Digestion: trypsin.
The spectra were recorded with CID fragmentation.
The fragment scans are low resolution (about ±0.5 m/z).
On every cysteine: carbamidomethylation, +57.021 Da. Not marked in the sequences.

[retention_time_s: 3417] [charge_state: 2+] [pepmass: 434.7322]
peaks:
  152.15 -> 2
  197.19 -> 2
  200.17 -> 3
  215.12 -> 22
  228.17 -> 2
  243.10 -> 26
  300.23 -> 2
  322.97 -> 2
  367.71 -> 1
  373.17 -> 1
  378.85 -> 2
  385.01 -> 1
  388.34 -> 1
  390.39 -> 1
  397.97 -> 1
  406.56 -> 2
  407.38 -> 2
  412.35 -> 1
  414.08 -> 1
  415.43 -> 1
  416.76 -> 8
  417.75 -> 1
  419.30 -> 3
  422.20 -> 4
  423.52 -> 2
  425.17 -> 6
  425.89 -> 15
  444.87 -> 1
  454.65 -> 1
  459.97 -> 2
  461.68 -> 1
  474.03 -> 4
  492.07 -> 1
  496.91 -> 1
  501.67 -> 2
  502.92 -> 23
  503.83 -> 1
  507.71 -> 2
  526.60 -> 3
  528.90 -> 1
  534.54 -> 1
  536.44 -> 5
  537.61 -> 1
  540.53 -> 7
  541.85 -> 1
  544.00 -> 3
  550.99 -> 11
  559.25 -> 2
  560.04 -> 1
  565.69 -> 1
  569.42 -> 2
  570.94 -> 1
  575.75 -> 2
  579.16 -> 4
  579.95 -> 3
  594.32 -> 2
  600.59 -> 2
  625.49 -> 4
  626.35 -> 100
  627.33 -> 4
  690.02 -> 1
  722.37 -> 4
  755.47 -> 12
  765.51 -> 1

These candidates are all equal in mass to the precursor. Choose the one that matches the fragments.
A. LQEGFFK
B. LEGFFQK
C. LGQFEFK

B.

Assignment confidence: 0.99
Peak identities: 215.12: a2, 243.10: b2, 419.30: a4, 422.20: y3, 425.89: precursor-H2O 2+, 569.42: y4, 594.32: b5, 626.35: y5, 627.33: y5 iso1, 722.37: b6, 755.47: y6